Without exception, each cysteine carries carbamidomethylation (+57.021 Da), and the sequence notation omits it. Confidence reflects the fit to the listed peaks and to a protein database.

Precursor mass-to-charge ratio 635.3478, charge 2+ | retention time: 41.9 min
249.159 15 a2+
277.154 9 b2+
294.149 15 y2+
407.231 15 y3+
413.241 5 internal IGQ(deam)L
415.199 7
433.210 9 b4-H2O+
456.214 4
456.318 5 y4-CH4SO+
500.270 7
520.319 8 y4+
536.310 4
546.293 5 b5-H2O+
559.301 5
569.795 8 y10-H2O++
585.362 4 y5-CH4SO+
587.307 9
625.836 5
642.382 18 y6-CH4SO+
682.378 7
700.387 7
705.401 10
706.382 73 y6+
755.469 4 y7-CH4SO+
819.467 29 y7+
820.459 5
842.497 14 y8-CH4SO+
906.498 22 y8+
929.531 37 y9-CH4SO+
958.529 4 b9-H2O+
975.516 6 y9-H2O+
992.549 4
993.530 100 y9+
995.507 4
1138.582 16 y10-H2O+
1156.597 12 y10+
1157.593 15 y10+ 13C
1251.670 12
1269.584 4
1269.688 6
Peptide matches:
1) IYSSIGQ(deam)LIM(ox)K (95%)
Mods: deamidation on Q7 and oxidation on M10; Chemical formula: C57H96N12O18S; Bonds covered: 8 of 10; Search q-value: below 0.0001; Neutral mass: 1268.681 Da; Residues whose order the peaks leave open: G6-Q7, M10-K11

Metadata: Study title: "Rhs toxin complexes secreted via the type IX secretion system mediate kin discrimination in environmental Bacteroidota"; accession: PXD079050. The biological material was derived from Chryseobacterium nematophagum. Conditions of this sample: material: culture supernatant (secreted proteins); genotype: wild type; time: overnight culture; extract: TCA precipitation. Protease: trypsin. For these measurements the instrument was timsTOF HT.